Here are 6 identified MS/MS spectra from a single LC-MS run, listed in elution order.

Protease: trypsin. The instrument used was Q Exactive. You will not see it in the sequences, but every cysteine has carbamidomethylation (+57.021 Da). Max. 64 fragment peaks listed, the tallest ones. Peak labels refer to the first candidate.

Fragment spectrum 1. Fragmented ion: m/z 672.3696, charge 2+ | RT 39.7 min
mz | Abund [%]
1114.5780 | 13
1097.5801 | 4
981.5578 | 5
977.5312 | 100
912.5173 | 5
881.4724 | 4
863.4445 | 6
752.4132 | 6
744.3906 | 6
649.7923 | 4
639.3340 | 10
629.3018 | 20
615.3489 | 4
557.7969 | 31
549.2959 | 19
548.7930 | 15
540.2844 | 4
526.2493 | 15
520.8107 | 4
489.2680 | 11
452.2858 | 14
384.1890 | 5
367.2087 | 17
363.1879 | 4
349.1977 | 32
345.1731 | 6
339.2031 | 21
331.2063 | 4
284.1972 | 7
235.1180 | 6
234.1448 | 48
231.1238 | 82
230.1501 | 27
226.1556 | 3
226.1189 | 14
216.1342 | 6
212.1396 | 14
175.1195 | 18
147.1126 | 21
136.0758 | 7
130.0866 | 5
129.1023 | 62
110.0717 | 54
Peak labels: y1 (147.11), y2 (234.14), y3 (363.19), y4 (526.25), y5 (639.33), y6 (752.41), y8 (977.53), y8²⁺ (489.27), y9 (1114.58), y9²⁺ (557.80), b2 (230.15), b3 (367.21), b8 (981.56), y1-H2O (129.10), y1-NH3 (130.09), y2-H2O (216.13), y3-H2O (345.17), y7-NH3 (863.44), y9-H2O²⁺ (548.79), b2-H2O (212.14), b3-H2O (349.20), PQ internal (226.12), HP internal (235.12), PQL internal (339.20), PQLL internal (452.29), PQLLY internal (615.35), PQLLYE internal (744.39), H immonium (110.07), Y immonium (136.08), y9-H2O²⁺ iso1 (549.30)
Leading candidate: TKHPQLLYESK
Conf.: 0.99
Mass error: +0.1 ppm
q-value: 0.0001
Residues the ladder does not order: T1-K2, P4-Q5

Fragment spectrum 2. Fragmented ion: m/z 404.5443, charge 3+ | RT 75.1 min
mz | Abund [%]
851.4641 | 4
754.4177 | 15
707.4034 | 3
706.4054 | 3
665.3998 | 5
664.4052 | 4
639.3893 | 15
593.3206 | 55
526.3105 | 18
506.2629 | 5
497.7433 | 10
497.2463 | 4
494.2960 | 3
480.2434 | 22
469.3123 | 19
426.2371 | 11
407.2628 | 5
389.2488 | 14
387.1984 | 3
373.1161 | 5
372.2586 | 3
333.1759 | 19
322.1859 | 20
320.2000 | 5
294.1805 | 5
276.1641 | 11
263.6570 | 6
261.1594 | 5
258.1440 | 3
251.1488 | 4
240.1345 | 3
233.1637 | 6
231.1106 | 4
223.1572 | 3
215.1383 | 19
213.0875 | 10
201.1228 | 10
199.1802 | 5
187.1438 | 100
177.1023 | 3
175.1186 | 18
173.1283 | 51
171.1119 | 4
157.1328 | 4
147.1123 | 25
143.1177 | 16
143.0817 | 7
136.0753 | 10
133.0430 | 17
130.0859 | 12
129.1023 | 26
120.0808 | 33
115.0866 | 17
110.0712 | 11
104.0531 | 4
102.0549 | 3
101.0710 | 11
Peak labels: y1 (175.12), y2 (276.16), y3 (389.25), y4 (526.31), y4²⁺ (263.66), y5 (639.39), y5²⁺ (320.20), y6 (754.42), y7 (851.46), y7²⁺ (426.24), b2 (201.12), y8-H2O²⁺ (497.25), y8-NH3²⁺ (497.74), a2 (173.13), CPD internal (373.12), H immonium (110.07), C(cam) immonium (133.04)
Leading candidate: SLCPDLHITR
Conf.: 0.99
Mass error: -1.5 ppm
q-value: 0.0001
Residues the ladder does not order: S1-L2

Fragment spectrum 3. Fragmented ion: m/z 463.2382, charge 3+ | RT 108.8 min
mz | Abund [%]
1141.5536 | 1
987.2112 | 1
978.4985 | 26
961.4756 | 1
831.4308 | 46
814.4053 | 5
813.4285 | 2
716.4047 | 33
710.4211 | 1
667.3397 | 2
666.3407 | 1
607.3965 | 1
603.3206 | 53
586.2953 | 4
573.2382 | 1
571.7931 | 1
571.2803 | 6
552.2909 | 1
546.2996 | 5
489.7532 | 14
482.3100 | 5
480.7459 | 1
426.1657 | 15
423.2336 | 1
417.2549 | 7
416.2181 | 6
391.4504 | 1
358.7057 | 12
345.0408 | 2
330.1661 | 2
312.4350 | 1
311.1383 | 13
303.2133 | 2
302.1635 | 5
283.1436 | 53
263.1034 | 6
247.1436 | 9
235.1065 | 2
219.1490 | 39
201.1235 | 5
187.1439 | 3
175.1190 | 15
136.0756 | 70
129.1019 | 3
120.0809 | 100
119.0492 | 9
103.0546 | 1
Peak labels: y1 (175.12), y2 (303.21), y3 (417.25), y4 (546.30), y5 (603.32), y5²⁺ (302.16), y6 (716.40), y6²⁺ (358.71), y7 (831.43), y7²⁺ (416.22), y8 (978.50), y8²⁺ (489.75), y9 (1141.55), y9²⁺ (571.28), b2 (247.14), y5-NH3 (586.30), y7-NH3 (814.41), y8-NH3 (961.48), y8-H2O²⁺ (480.75), a2 (219.15), FD-CO internal (235.11), FD internal (263.10), FY-CO internal (283.14), FY internal (311.14), YFD internal (426.17), F immonium (120.08), Y immonium (136.08)
Leading candidate: VFYFDIGENKR
Conf.: 0.99
Mass error: -0.3 ppm
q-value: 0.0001
Residues the ladder does not order: V1-F2

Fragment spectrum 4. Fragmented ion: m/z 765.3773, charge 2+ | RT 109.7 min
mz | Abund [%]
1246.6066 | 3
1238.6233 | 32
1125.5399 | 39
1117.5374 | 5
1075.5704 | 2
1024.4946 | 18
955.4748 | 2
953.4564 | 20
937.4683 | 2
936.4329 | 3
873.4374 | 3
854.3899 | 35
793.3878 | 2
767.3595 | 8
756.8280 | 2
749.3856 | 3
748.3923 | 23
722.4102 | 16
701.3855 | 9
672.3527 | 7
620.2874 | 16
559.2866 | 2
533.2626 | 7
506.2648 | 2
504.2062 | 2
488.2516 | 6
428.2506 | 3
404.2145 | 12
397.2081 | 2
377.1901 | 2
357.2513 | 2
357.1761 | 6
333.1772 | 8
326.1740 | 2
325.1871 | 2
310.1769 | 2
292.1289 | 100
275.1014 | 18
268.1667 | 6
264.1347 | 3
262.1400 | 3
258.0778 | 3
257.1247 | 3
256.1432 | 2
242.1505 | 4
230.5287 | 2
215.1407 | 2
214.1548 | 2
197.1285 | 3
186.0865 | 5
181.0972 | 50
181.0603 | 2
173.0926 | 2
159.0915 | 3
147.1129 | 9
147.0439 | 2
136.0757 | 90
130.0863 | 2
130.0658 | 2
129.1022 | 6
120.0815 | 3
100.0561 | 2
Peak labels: y1 (147.11), y2 (262.14), y3 (333.18), y4 (404.21), y5 (533.26), y6 (620.29), y7 (767.36), y8 (854.39), y9 (953.46), y10 (1024.49), y11 (1125.54), y12 (1238.62), b2 (292.13), b4 (506.26), y1-H2O (129.10), y1-NH3 (130.09), y9-NH3 (936.43), b2-NH3 (275.10), b4-H2O (488.25), b5-H2O (559.29), a2 (264.13), TA internal (173.09), IT-H2O internal (197.13), QI-CO internal (214.15), IT internal (215.14), QI internal (242.15), F immonium (120.08), Y immonium (136.08)
Leading candidate: YQITAVSFSEAADK
Conf.: 0.99
Mass error: -0.6 ppm
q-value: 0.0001
Residues the ladder does not order: Y1-Q2

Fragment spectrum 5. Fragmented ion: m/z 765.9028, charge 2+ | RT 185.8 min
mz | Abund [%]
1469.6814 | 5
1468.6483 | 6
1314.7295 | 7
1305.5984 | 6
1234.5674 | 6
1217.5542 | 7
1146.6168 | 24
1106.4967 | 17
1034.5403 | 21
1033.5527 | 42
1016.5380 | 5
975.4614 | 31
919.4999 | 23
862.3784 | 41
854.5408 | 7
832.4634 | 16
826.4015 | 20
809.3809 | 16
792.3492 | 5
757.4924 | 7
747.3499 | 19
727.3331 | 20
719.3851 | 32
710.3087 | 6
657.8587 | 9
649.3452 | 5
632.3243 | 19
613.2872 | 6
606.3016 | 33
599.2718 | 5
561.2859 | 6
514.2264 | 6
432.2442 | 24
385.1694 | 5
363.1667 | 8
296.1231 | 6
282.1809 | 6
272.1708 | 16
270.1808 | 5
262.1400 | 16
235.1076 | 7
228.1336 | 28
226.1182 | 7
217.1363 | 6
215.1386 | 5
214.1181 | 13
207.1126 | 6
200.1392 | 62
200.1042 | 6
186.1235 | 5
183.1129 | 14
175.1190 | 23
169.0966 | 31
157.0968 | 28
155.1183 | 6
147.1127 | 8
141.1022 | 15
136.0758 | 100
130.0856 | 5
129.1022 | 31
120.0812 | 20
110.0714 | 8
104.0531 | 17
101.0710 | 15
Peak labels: y1 (175.12), y5 (606.30), y6 (719.39), y7 (832.46), y8 (919.50), y9 (1033.55), y10 (1146.62), y12 (1314.73), y12²⁺ (657.86), b4 (385.17), y9-NH3 (1016.54), y12-NH3²⁺ (649.35), b3-H2O (296.12), PAL internal (282.18)
Leading candidate: DTPALNSLLSALCR
Conf.: 0.99
Mass error: +2.5 ppm
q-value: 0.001
Residues the ladder does not order: D1-T2, P3-A4, S10-C13

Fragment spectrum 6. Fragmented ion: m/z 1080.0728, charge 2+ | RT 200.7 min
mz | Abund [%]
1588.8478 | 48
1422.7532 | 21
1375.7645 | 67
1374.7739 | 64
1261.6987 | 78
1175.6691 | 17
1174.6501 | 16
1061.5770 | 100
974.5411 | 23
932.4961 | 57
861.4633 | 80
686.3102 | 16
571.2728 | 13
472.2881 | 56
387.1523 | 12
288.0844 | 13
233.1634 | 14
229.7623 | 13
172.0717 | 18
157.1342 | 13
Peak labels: y4 (472.29), y9 (861.46), y10 (974.54), y11 (1061.58), y12 (1174.65), y13 (1261.70), y14 (1374.77), y16 (1588.85), b6 (571.27), b7 (686.31), a2 (157.13), GGG internal (172.07), DDG internal (288.08), DDGV internal (387.15)
Leading candidate: AIDDGVDVLSLSLGGGAFPLSR
Conf.: 0.90
Mass error: +1.9 ppm
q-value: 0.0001
From protein: Serine protease (SHCRBa_098_M18_F_30, A0A059Q265)
Residues: 250-271
Residues the ladder does not order: A1-V6, G14-F18, P19-R22